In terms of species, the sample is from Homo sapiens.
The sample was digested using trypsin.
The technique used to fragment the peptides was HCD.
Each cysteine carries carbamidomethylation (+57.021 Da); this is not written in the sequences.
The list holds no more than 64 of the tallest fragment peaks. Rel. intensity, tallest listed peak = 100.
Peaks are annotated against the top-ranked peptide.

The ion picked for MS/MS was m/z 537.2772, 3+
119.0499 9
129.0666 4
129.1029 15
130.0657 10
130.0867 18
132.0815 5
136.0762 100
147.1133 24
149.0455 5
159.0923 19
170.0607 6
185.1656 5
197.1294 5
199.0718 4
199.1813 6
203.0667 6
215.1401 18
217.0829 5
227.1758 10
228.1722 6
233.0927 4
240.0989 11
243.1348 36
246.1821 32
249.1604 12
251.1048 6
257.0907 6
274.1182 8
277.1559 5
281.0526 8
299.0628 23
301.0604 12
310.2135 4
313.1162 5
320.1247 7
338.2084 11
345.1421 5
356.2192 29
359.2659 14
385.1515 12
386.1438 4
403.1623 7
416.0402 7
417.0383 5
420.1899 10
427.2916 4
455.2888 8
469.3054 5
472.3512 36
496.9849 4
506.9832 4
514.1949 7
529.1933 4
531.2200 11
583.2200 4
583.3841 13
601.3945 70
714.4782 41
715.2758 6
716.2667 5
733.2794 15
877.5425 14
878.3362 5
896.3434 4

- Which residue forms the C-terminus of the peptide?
  Residue: lysine (K).

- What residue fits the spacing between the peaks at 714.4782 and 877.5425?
  A gap of 163.0643 fits tyrosine (Y), residue mass 163.0633.

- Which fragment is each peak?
  y1-18 (129.10), y1-17 (130.09), immonium Y (136.08), y1 (147.11), immonium W (159.09), int. SE-18 (199.07), int. LL-28 (199.18), int. SD (203.07), int. LE-28 (215.14), int. SE (217.08), int. LL (227.18), y2-18 (228.17), int. LE (243.13), y2 (246.18), int. YL-28 (249.16), b2 (274.12), int. YL (277.16), int. LEL-18 (338.21), int. SEQ (345.14), int. LEL (356.22), y3 (359.27), b3-18 (385.15), b3 (403.16), int. ELLV (455.29), int. LELL (469.31), y4 (472.35), b4-17 (514.19), b4 (531.22), y5-18 (583.38), y5 (601.39), y6 (714.48), b6-18 (715.28), b6 (733.28), y7 (877.54), b7-18 (878.34), b7 (896.34)

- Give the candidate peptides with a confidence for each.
  WSEQSDYLELLVK
Confidence in the match: 99%

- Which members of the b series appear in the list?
  b2, b3, b4, b6 and b7.

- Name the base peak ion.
  That peak, m/z 136.0762, is immonium Y: the immonium ion of tyrosine.